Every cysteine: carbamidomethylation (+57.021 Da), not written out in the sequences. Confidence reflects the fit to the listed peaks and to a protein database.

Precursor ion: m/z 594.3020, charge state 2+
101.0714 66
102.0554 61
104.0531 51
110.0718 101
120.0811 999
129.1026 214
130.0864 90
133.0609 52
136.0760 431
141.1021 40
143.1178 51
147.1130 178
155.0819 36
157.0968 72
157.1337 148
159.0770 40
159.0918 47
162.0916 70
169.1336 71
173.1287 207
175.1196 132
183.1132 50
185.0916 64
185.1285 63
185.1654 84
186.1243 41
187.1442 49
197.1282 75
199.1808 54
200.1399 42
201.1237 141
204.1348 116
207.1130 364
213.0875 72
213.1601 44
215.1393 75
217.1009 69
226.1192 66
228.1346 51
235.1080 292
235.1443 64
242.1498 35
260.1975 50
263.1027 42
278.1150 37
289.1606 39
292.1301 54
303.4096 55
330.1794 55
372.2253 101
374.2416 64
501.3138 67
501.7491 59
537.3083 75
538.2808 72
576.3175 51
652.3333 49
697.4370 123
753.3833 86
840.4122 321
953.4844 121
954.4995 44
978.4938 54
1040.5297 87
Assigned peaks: 120.0811: F immonium; 129.1026: y1-H2O; 130.0864: y1-NH3; 136.0760: Y immonium; 147.1130: y1; 173.1287: SI-CO internal; 183.1132: SI-H2O internal; 200.1399: NL-CO internal; 201.1237: SI internal; 207.1130: a2; 217.1009: b2-H2O; 228.1346: NL internal; 235.1080: b2; 260.1975: y2; 278.1150: YN internal; 330.1794: b3-H2O; 374.2416: y3; 537.3083: y4; 652.3333: y5; 753.3833: y6; 840.4122: y7; 1040.5297: y9
Candidates:
  FSISTDYNLK | 0.99
Elemental formula: C54H82N12O18; Monoisotopic mass: 1186.5870 Da; Precursor mass error: +2.1 ppm; Explained intensity: 58%; Backbone bonds with an ion: 9 of 9; Protein match: Serine protease inhibitor A3M (Serpina3m, Q03734); Location: 314-323; Precursor neutral mass: 1186.589 Da; Residues the ladder does not order: none

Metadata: The study covers Homo sapiens and Mus musculus. Proteolytic enzyme: trypsin. Fragmentation mode: HCD.